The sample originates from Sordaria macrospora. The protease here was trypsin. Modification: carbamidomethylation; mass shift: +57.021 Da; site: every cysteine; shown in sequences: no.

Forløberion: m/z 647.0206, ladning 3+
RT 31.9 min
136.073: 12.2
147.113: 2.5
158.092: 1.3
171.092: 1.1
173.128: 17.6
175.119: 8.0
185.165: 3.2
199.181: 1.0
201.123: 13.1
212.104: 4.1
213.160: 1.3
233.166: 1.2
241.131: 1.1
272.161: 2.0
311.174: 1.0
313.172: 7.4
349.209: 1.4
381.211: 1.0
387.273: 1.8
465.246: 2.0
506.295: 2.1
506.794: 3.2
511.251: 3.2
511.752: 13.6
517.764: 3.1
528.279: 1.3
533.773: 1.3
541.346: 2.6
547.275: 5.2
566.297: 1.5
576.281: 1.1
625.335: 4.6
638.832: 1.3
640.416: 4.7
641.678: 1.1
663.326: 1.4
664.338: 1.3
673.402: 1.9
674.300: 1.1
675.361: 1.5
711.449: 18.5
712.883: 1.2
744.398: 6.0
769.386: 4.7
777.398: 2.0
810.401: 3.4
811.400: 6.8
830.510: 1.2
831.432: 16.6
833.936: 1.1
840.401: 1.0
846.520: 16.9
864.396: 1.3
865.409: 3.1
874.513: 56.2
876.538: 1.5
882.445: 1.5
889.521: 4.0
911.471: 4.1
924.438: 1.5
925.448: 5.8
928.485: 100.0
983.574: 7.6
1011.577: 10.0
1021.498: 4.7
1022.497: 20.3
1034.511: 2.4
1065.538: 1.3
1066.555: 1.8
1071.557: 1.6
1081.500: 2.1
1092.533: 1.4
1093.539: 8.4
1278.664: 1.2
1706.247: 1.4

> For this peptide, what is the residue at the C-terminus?
Arginine, i.e. R.

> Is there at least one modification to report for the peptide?
No, none to report.

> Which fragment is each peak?
175.119 → y1 +R
387.273 → y3 +LV
744.398 → y6 +NNE
831.432 → y7 +S
928.485 → y8 +P
1065.538 → y9 +H
528.279 → y14+++
541.346 → b5
640.416 → b6 +V
711.449 → b7 +A
874.513 → b8 +Y
1011.577 → b9 +H
506.295 → b9++
158.092 → y1-NH3
911.471 → y8-NH3
241.131 → b2-NH3
846.520 → a8
983.574 → a9
185.165 → int VI-CO
213.160 → int VI
136.073 → imm Y

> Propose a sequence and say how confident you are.
TRVIAVAYHPSNNELVR
Conf.: 99%